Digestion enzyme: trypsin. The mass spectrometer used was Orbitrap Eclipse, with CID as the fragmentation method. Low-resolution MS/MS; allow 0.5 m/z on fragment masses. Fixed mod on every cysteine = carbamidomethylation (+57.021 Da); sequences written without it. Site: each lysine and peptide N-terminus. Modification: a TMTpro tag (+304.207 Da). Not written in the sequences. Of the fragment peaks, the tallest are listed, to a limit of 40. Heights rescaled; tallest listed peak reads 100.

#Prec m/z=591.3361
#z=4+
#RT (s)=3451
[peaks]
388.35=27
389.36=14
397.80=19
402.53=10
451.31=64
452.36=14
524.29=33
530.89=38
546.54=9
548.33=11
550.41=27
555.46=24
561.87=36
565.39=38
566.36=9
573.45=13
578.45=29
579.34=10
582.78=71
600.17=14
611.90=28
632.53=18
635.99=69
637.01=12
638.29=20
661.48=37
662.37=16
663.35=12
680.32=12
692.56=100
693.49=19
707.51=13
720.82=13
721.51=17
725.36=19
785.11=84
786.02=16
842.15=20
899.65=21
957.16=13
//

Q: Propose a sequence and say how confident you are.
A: DLEIERPILGQNDNK (confidence 99%)

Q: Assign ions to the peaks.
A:
692.56 b(9)^2
785.11 b(11)^2
635.99 b(8)^2
451.31 y(1)
565.39 y(2)
530.89 b(6)^2
899.65 b(13)^2
842.15 b(12)^2 or y(12)-H2O^2
397.80 y(4)^2
452.36 y(1) isotope
720.82 b(10)^2 or y(10)-H2O^2
680.32 y(3)
548.33 y(2)-NH3
566.36 y(2) isotope

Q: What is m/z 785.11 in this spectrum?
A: The peak at m/z 785.11 comes from b(11)^2, that is, the first 11 residues (DLEIERPILGQ), charge 2+.

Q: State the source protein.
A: Protein NDRG3 (NDRG3, Q9UGV2), residues 234 to 248.

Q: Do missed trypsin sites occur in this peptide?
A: No missed cleavages.

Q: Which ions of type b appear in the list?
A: b6, b8, b9, b11 and b13.